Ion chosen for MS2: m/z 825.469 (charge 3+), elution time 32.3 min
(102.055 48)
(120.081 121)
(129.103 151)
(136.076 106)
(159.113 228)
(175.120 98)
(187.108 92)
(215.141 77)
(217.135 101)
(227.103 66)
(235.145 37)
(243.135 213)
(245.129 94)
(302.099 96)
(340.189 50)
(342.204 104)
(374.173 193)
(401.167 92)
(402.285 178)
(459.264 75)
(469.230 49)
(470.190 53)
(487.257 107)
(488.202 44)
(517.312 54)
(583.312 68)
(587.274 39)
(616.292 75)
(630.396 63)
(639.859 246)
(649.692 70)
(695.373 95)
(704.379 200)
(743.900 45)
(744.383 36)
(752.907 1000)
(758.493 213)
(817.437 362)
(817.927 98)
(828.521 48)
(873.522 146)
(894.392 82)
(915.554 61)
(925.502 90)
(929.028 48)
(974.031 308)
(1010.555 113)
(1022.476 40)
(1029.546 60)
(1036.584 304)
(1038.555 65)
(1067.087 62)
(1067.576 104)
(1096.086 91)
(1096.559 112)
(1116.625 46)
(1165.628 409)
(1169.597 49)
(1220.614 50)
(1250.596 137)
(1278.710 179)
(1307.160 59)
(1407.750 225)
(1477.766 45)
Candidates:
  IEVIYSGELAKQEVSPITTAVVK (90%)
PTMs: none; Elemental formula: C112H188N26O36; Calculated mass: 2473.3680 Da; Explained intensity: 13%; Bonds covered: 6 of 22
Labelled peaks:
  828.521 y8
  915.554 y9
  929.028 y18²⁺
  1010.555 y19²⁺
  1067.087 y20²⁺
  1116.625 y21²⁺
  243.135 b2
  342.204 b3
  129.103 y1-H2O
  215.141 a2
  102.055 Imm-E
  136.076 Imm-Y

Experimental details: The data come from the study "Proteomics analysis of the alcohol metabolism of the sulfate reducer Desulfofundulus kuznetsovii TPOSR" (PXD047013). The sample was sourced from Desulfofundulus sp. TPOSR. Experimental condition: strain: TPOSR (DSM 110707); genome: GCF_011393055.1; material: cells; treatment: lactate (20 mM) as electron donor; time: mid-exponential phase. Digest: trypsin. The instrument was Orbitrap Exploris 480, and the fragmentation method was HCD.